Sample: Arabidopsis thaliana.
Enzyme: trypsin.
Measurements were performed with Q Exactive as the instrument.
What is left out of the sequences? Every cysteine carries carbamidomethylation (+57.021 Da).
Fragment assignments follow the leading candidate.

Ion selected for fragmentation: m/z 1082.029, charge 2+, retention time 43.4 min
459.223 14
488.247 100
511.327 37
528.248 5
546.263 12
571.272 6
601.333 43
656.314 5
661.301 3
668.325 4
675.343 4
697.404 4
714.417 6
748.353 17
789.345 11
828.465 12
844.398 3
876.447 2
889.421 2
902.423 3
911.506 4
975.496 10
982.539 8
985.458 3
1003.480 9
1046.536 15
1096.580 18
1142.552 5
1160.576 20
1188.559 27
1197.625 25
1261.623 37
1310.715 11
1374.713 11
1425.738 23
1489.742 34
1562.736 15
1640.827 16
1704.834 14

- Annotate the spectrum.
  488.247 [y4]; 601.333 [y5]; 1261.623 [y11]; 1489.742 [y13]; 1188.559 [b11]; 1197.625 [y11-CH4SO]; 1425.738 [y13-CH4SO]; 1160.576 [y10]; 1096.580 [y10-CH4SO]; 1640.827 [y15-CH4SO]; 1562.736 [b14]; 1046.536 [y9]; 1704.834 [y15]; 459.223 [b4]; 828.465 [y7]; 546.263 [b5]; 1374.713 [y12]; 1310.715 [y12-CH4SO]; 789.345 [b7]; 975.496 [y8]; 1003.480 [b9]; 982.539 [y9-CH4SO]; 714.417 [y6]; 656.314 [b6-H2O]; 528.248 [b5-H2O]; 1142.552 [y10-H2O]; 985.458 [b9-H2O]; 902.423 [b8]; 844.398 [y15-NH3^2]

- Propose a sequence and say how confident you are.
  1) [Gln->pyro-Glu]-QAYLSQDLTNAM[Oxidation]NILPESR: 99%

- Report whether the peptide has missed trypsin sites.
  None.

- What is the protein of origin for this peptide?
  Photosynthetic NDH subunit of lumenal location 2, chloroplastic (PNSL2, Q9XI73), residues 123 to 141 (not unique: other genes encoding it, 1).

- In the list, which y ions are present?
  y4, y5, y6, y7, y8, y9, y10, y11, y12, y13 and y15.